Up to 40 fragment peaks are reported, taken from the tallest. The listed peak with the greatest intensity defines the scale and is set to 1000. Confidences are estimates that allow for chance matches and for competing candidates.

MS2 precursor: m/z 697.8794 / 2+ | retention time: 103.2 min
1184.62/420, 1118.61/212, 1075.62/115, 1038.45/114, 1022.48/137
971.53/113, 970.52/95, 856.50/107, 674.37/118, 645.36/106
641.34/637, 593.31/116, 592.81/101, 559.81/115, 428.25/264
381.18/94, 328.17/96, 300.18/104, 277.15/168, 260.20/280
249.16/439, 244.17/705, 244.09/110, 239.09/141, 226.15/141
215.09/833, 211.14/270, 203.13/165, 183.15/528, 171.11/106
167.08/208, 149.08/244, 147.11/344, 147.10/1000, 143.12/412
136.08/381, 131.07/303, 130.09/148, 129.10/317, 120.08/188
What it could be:
  LPPADQVALDDLK, 0.90
Modifications: none
Monoisotopic mass: 1393.7453 Da
Precursor error: -0.8 ppm
Share of listed intensity explained: 32%
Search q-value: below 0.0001
Source protein: AAA+ ATPase domain-containing protein (CHLRE_02g107050v5, A0A2K3E2P7)
Protein's organism: Chlamydomonas reinhardtii
Assignments:
1184.62/420 <y11>, 1118.61/212 <none>, 1075.62/115 <none>, 1038.45/114 <none>, 1022.48/137 <none>
971.53/113 <none>, 970.52/95 <none>, 856.50/107 <none>, 674.37/118 <y6>, 645.36/106 <none>
641.34/637 <y12++>, 593.31/116 <y11++ isotope>, 592.81/101 <y11++>, 559.81/115 <none>, 428.25/264 <none>
381.18/94 <PPAD internal>, 328.17/96 <none>, 300.18/104 <none>, 277.15/168 <none>, 260.20/280 <y2>
249.16/439 <none>, 244.17/705 <none>, 244.09/110 <none>, 239.09/141 <none>, 226.15/141 <none>
215.09/833 <none>, 211.14/270 <b2>, 203.13/165 <none>, 183.15/528 <a2>, 171.11/106 <none>
167.08/208 <none>, 149.08/244 <none>, 147.11/344 <y1>, 147.10/1000 <none>, 143.12/412 <none>
136.08/381 <none>, 131.07/303 <none>, 130.09/148 <y1-NH3>, 129.10/317 <y1-H2O>, 120.08/188 <none>

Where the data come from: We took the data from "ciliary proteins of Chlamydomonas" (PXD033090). The material is from Chlamydomonas reinhardtii. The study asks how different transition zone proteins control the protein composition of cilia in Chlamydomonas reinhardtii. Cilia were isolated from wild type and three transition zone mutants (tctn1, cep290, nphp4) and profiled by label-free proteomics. Sample details: strain: 21gr (CC-1690, mt+); genotype: wild type; material: cilia. Digest: trypsin. Setup: Q Exactive HF, HCD.